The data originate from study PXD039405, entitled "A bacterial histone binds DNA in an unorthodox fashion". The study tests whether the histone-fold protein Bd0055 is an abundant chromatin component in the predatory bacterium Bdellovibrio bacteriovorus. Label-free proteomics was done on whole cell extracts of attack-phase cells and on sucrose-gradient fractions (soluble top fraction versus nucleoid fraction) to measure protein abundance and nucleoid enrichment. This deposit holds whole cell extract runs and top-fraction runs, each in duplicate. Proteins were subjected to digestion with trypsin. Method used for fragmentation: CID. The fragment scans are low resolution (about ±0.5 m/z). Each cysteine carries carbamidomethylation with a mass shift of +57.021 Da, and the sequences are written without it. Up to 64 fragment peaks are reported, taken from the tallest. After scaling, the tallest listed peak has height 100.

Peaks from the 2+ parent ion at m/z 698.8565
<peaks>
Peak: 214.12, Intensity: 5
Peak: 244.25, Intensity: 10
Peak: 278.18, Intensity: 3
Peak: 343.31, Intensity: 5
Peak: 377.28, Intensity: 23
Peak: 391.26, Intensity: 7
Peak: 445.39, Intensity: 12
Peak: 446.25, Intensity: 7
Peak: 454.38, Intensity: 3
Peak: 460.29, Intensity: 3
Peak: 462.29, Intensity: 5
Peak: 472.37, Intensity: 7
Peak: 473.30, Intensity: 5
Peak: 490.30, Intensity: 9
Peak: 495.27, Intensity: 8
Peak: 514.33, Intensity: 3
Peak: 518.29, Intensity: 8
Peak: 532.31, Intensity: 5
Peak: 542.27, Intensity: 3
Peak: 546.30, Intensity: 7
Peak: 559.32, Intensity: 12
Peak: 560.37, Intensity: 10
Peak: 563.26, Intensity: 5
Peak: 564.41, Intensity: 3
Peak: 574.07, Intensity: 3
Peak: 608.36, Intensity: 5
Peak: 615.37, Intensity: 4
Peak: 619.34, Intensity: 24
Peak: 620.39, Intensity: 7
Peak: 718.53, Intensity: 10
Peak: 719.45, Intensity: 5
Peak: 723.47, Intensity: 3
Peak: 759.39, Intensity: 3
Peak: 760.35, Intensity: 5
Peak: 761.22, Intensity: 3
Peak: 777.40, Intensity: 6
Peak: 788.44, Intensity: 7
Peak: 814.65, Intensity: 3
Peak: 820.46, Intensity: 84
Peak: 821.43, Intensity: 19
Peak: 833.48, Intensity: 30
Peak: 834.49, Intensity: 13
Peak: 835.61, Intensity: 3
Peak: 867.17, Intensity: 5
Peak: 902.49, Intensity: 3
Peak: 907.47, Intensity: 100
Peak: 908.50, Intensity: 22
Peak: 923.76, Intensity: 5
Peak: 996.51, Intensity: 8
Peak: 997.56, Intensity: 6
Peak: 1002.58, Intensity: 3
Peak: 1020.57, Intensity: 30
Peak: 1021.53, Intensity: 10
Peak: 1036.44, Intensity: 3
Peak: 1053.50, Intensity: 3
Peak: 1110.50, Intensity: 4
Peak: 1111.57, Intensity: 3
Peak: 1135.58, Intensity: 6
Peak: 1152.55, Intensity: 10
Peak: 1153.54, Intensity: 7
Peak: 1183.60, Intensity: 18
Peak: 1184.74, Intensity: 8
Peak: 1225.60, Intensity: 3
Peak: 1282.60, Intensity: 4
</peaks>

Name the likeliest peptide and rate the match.
VNYLSPDLSNFK
Confidence: 99%

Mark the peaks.
495.27 [y4+] | 608.36 [y5+] | 723.47 [y6+] | 820.46 [y7+] | 907.47 [y8+] | 454.38 [y8++] | 1020.57 [y9+] | 1183.60 [y10+] | 214.12 [b2+] | 377.28 [b3+] | 490.30 [b4+] | 902.49 [b8+] | 391.26 [y3-NH3+] | 445.39 [y8-H2O++] | 1002.58 [y9-H2O+] | 472.37 [b4-H2O+] | 559.32 [b5-H2O+] | 462.29 [a4+] | 821.43 [y7+ 13C] | 908.50 [y8+ 13C] | 1021.53 [y9+ 13C] | 1184.74 [y10+ 13C]